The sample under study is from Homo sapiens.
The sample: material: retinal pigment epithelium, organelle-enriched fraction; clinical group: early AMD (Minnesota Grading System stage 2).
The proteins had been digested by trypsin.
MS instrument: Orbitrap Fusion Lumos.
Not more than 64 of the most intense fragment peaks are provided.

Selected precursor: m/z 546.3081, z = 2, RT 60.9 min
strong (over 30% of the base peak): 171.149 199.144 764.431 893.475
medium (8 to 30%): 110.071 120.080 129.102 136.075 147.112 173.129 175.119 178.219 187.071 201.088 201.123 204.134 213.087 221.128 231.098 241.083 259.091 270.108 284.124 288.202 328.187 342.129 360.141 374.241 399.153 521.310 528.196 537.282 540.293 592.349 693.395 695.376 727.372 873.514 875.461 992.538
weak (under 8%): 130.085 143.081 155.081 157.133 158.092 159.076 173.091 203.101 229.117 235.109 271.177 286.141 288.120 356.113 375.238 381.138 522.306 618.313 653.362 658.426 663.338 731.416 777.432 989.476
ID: VVEATAFGLGK - confident
PTMs: none
Elemental formula: C50H82N12O15
Theoretical neutral mass: 1090.6023 Da
Bonds covered: 9 of 10
Organism: Homo sapiens
Order not fixed by the main ion series: G8-L9
Fragment ions: y1 147.11 | y2 204.13 | y4 374.24 | y5 521.31 | y6 592.35 | y7 693.40 | y8 764.43 | y9 893.48 | y10 992.54 | b2 199.14 | b3 328.19 | y1-H2O 129.10 | y1-NH3 130.09 | y9-H2O 875.46 | a2 171.15 | int(AT-H2O) 155.08 | int(AT) 173.09 | int(EA) 201.09 | int(VE-CO) 201.12 | int(VE) 229.12 | imm F 120.08